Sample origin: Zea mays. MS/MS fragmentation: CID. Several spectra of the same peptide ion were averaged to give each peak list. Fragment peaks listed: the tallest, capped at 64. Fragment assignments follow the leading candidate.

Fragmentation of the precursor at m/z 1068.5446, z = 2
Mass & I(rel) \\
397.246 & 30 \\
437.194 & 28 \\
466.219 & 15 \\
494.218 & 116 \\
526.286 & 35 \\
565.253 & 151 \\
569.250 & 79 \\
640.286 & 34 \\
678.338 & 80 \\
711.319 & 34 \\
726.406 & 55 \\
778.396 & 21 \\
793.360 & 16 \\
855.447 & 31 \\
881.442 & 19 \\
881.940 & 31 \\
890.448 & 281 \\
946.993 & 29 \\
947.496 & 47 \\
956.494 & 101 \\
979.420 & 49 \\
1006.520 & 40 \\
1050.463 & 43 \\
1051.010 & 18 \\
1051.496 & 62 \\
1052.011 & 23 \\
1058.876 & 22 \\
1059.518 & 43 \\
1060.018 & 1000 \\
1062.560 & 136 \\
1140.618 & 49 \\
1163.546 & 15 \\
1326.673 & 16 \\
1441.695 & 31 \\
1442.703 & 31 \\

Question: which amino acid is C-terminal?
It is lysine (K).

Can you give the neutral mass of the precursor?
It comes to 2135.075 Da, via (m/z − 1.00728) × 2.

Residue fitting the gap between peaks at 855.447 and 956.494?
Gap 101.047: threonine (T), residue mass 101.048.

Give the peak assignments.
397.25 y3, 526.29 y4, 726.41 y6, 855.45 y7, 956.49 y8, 1140.62 y10, 1326.67 y12, 1441.70 y13, 890.45 y17^2, 946.99 y18^2, 881.44 y17-H2O^2, 881.94 y17-NH3^2, 437.19 b4-NH3, 494.22 b5-NH3, 565.25 b6-NH3, 678.34 b7-NH3, 793.36 b8-NH3, 979.42 b10-NH3, 1050.46 b11-NH3, 1163.55 b12-NH3, 1059.52 precursor-H2O^2, 1060.02 precursor-NH3^2, 569.25 internal PGALDD, 947.50 y18^2 iso1, 1442.70 y13 iso1

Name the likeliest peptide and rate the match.
1. QDLPGALDDAAITESLELHK 99%

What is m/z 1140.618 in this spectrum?
The identity of the m/z 1140.618 peak is y10: the last 10 residues (AITESLELHK), charge 1+.

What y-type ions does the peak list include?
y3, y4, y6, y7, y8, y10, y12, y13, y17 and y18.